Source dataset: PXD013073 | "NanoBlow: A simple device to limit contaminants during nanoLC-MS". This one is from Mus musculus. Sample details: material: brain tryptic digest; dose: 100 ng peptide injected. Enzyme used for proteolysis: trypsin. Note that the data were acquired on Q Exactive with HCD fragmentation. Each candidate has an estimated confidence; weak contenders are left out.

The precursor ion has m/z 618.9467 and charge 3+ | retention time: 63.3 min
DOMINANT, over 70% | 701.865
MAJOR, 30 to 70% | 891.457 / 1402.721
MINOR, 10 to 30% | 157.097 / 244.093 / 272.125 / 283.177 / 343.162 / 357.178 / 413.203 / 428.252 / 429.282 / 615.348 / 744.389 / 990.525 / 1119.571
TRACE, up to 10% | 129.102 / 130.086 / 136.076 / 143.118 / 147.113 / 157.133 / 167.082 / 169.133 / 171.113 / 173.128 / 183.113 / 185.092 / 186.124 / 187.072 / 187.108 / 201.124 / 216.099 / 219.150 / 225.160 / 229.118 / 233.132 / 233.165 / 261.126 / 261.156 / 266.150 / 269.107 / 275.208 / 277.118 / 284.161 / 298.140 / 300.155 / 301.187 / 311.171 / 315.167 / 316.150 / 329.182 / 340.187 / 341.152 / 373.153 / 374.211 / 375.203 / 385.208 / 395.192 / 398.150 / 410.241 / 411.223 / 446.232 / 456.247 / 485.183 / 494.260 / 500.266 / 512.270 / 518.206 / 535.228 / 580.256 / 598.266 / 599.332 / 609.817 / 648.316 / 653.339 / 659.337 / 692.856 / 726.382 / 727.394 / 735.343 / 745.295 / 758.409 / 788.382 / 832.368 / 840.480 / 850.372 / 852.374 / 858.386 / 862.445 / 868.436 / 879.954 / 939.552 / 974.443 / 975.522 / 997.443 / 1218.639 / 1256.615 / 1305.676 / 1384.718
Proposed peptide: MHESLM(ox)LFDSIC(cam)NNK
How sure: fairly high
Alternative assignments: nothing close
Modifications: oxidation on M6 and carbamidomethylation on C12; Theoretical neutral mass: 1853.8110 Da; Share of listed intensity explained: 12%; Protein match: Guanine nucleotide-binding protein G(o) subunit alpha (Gnao1, P18872); Location: 244-258; Organism: Mus musculus; Observed mass: 1853.818 Da; Order not fixed by the main ion series: M1-H2
Ions assigned:
y1-H2O: 129.102
y1-NH3: 130.086
y1: 147.113
y2: 261.156
b2: 269.107
y5-NH3++: 316.150
b6++: 373.153
y3: 375.203
b3: 398.150
b4: 485.183
y4-NH3: 518.206
y4: 535.228
b5-H2O: 580.256
b5: 598.266
y5: 648.316
y6: 735.343
b6: 745.295
y7-H2O: 832.368
y7: 850.372
b7: 858.386
y8: 997.443